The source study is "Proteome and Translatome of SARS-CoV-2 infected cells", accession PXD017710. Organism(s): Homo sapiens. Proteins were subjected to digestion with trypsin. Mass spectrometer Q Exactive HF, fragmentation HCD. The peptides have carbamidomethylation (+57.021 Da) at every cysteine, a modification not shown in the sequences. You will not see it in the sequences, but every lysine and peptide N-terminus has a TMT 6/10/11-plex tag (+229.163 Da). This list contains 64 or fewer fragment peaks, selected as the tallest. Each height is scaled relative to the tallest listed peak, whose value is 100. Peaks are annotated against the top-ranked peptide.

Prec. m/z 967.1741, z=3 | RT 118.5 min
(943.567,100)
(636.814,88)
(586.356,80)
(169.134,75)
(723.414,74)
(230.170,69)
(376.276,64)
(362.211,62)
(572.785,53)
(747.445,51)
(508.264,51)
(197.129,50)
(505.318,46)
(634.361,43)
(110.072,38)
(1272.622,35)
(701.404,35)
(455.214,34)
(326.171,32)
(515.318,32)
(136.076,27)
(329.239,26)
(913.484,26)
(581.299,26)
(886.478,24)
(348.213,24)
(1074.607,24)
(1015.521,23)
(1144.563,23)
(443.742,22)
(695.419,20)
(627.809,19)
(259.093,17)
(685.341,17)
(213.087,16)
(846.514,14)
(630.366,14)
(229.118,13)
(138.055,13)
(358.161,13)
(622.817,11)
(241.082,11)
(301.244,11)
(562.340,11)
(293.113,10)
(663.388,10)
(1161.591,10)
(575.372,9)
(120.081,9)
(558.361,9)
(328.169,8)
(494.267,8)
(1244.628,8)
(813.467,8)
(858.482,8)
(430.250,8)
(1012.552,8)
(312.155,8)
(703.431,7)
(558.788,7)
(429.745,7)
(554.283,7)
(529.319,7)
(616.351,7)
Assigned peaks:
110.07 H immonium
136.08 Y immonium
169.13 int(PV-CO)
197.13 int(PV)
229.12 int(VE)
230.17 whole tag
241.08 int(EE-H2O)
259.09 int(EE)
293.11 int(YE)
301.24 a(1)
326.17 int(PVE)
328.17 int(VMP)
329.24 b(1)
358.16 int(VEE)
362.21 b(4)(2+)
376.28 y(1)
443.74 b(5)(2+)
455.21 int(PVEE)
505.32 y(2)
508.26 b(6)(2+)
515.32 b(2)
554.28 int(PVEEV)
558.36 a(3)
572.79 b(7)(2+)
586.36 b(3)
616.35 y(3)-H2O
627.81 b(8)-H2O(2+)
634.36 y(3)
636.81 b(8)(2+)
685.34 b(9)(2+)
695.42 a(4)
723.41 b(4)
747.45 y(4)
846.51 y(5)
858.48 a(5)
886.48 b(5)
943.57 y(6)
1015.52 b(6)
1074.61 y(7)
1144.56 b(7)
1244.63 a(8)
1272.62 b(8)
First choice: VWAHYEEQPVEEVMPVLEEK (very high)
Matched intensity: 84%
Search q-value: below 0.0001
Protein match: Staphylococcal nuclease domain-containing protein 1 (SND1, Q7KZF4)
Residues: 657-676
Species: Homo sapiens
Residues whose order the peaks leave open: V10-V13